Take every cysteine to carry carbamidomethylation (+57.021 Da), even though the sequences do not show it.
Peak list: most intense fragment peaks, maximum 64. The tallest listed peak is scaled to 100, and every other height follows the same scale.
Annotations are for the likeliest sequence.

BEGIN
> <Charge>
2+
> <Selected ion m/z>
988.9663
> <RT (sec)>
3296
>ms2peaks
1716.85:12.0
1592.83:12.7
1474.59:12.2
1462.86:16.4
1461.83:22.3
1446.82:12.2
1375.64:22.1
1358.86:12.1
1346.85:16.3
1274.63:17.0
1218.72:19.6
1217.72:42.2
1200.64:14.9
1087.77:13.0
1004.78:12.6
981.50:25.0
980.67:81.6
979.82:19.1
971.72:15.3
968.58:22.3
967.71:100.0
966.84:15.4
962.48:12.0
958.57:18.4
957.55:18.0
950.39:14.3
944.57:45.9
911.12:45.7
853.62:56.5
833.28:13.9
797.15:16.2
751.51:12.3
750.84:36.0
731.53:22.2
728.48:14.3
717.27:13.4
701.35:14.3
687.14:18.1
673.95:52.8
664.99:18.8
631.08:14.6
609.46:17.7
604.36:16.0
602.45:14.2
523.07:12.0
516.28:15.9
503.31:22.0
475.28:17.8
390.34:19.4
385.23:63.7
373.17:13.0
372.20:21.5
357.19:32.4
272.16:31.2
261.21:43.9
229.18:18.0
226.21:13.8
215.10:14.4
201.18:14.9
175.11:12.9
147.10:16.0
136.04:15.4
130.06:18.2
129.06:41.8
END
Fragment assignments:
- 147.10: y(1)+
- 261.21: y(2)+
- 390.34: y(3)+
- 503.31: y(4)+
- 602.45: y(5)+
- 944.57: y(8)+
- 1217.72: y(11)+
- 609.46: y(11)++
- 1346.85: y(12)+
- 673.95: y(12)++
- 1461.83: y(13)+
- 731.53: y(13)++
- 1592.83: y(14)+
- 797.15: y(14)++
- 853.62: y(15)++
- 911.12: y(16)++
- 272.16: b(2)+
- 385.23: b(3)+
- 516.28: b(4)+
- 1375.64: b(12)+
- 1474.59: b(13)+
- 1716.85: b(15)+
- 372.20: y(3)-H2O+
- 1200.64: y(11)-NH3+
- 664.99: y(12)-H2O++
- 129.06: a(1)+
- 357.19: a(3)+
- 979.82: precursor-H2O++
- 1218.72: y(11)+ M+1
- 1462.86: y(13)+ M+1
Assignment: [Carbamyl]-LDLMDEGTDARDVLENK (85%); another sequence or form (15%)
Mods: carbamylation on the N-terminus | Calculated mass: 1975.9157 Da | Mass error: +1.2 ppm | Explained intensity: 54% | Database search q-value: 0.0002 | Stretches of unproven order: G7-D9, A10-D12

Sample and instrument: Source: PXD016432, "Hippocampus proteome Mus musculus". The specimen is from Mus musculus. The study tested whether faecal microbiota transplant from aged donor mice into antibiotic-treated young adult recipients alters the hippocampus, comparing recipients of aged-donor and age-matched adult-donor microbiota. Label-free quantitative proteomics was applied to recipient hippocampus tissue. Peptides were produced with trypsin as the protease. Instrument: Orbitrap Fusion ETD (fragmentation by HCD). Low-resolution MS/MS; allow 0.5 m/z on fragment masses.